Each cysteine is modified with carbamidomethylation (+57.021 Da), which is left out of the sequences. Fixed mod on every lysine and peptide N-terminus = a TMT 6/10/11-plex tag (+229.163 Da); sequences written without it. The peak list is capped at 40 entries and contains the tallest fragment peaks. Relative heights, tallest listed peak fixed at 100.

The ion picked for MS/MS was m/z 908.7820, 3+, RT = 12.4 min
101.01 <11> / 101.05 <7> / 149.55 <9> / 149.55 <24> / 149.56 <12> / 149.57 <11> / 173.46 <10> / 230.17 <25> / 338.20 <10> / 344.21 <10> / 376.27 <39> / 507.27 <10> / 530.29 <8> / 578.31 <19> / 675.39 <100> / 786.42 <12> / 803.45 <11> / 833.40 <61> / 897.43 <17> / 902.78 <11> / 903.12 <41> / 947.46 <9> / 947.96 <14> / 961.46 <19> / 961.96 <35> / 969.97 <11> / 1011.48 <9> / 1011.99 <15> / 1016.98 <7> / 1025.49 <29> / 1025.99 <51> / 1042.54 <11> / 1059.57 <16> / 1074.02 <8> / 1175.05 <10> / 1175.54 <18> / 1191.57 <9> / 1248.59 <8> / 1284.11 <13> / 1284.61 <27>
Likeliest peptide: NYAPIRDETSSSDQQQPSDK (99%)
Mods: only the fixed ones
Monoisotopic mass: 2723.3404 Da
Error: -6.0 ppm
Matched intensity: 71%
Bonds covered: 10 of 19
Neutral mass: 2723.324 Da
Stretches of unproven order: P4-D7, E8-D13, S18-D19
Fragment matches: {"y4": 675.39, "b13++": 833.40, "b16++ iso1": 1025.99, "p-NH3+++": 903.12, "y1": 376.27, "b15++ iso1": 961.96, "b16++": 1025.49, "whole tag": 230.17, "b15++": 961.46, "b3": 578.31, "b19++ iso1": 1175.54, "b14++": 897.43, "y5-NH3": 786.42, "p-H2O+++": 902.78, "y5": 803.45, "b1": 344.21, "y4++": 338.20, "b19++": 1175.05, "b2": 507.27, "b7++": 530.29, "b17++": 1074.02, "b16-NH3++": 1016.98}

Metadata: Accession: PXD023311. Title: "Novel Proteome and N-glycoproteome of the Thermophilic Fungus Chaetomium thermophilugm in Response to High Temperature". Species of origin: Thermochaetoides thermophila. Recorded for this sample: strain: CGMCC 3.17990; material: mycelium; medium: CCM medium; time: 3 days growth; temperature: 30, 50 and 55 °C mixed in one TMT set; fraction: 5. The protease here was trypsin. Setup: Q Exactive Plus, HCD.